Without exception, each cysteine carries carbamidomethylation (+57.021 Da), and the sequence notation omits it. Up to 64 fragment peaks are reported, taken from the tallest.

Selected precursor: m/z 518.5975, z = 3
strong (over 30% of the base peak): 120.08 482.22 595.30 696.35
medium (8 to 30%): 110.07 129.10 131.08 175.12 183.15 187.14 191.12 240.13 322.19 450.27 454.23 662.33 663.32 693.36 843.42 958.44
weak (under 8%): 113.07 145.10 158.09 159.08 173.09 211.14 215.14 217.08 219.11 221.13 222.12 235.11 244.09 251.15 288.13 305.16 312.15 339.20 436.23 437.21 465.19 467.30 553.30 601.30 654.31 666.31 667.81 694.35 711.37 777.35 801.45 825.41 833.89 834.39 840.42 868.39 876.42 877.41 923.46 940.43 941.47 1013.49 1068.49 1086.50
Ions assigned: 120.08 imm F, 158.09 y1-NH3, 175.12 y1, 183.15 int(PL-CO), 187.14 int(TL-CO), 211.14 int(PL), 215.14 int(TL), 240.13 b2-H2O, 244.09 int(QN[Deamidated]), 305.16 y2-NH3, 322.19 y2, 339.20 int(PLQ), 450.27 b4-H2O, 454.23 int(PLQN[Deamidated]), 465.19 y3-NH3, 467.30 int(KPLQ), 482.22 y3, 595.30 y4, 601.30 int(PLQN[Deamidated]F), 693.36 b6-H2O, 696.35 y5, 711.37 b6, 825.41 y6-H2O, 840.42 b7-H2O, 843.42 y6, 940.43 y7-H2O, 941.47 b8-H2O, 958.44 y7, 1068.49 y8-H2O, 1086.50 y8
Putative IDs:
1) EKPLQN[Deamidated]FTLCFR (prob. 0.90)
2) EKPLQ[Deamidated]NFTLCFR (prob. 0.05)
The peaks do not settle the modification site.
Mods: deamidation on N6; Calculated monoisotopic mass: 1552.7708 Da; Precursor error: -0.1 ppm; Share of listed intensity explained: 68%; Observed mass: 1552.771 Da; Order not fixed by the main ion series: E1-L4

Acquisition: This one is from Homo sapiens. Conditions of this sample: material: lung tissue; clinical group: adjacent non-malignant lung tissue; method: nanoLC-MS/MS, Q Exactive Plus, data-dependent, label-free. For these spectra the fragmentation method was HCD.